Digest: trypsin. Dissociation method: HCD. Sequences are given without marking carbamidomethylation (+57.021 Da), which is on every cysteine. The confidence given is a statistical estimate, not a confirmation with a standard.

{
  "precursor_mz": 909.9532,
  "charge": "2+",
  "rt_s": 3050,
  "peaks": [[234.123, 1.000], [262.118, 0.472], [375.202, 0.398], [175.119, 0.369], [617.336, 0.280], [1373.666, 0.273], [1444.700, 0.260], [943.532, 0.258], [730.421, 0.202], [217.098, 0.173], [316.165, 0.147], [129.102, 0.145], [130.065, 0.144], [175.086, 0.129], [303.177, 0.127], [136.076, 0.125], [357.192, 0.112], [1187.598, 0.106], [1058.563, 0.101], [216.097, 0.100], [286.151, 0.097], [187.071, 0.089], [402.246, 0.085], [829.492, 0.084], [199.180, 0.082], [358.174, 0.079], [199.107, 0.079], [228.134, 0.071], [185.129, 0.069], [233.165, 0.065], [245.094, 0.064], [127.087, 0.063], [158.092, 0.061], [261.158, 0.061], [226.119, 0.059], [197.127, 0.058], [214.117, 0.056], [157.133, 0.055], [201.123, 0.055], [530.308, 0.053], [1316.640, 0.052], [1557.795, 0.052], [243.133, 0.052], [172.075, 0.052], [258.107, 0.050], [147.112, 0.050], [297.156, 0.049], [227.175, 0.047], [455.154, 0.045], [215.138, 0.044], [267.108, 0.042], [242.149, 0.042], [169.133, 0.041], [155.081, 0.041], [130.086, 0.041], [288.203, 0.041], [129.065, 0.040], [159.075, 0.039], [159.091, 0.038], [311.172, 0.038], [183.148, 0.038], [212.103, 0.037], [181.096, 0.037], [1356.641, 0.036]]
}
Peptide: NFLAGEEDNVISQVQR (confidence 0.99)
PTMs: none | Theoretical neutral mass: 1817.8908 Da | Precursor error: +0.6 ppm | Explained intensity: 74% | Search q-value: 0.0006
Fragment ions: 129.07 (AG internal), 157.13 (LA-28 internal), 158.09 (y1-17), 159.08 (GE-28 internal), 175.12 (y1), 185.13 (LA internal), 187.07 (GE internal), 201.12 (IS internal), 214.12 (NV internal), 216.10 (SQ internal), 228.13 (QV internal), 233.17 (FL-28 internal), 234.12 (a2), 242.15 (LAG internal), 245.09 (b2-17), 258.11 (AGE internal), 261.16 (FL internal), 262.12 (b2), 286.15 (y2-17), 303.18 (y2), 357.19 (b3-18), 358.17 (b3-17), 375.20 (b3), 402.25 (y3), 530.31 (y4), 617.34 (y5), 730.42 (y6), 829.49 (y7), 943.53 (y8), 1058.56 (y9), 1187.60 (y10), 1316.64 (y11), 1356.64 (y12-17), 1373.67 (y12), 1444.70 (y13), 1557.80 (y14)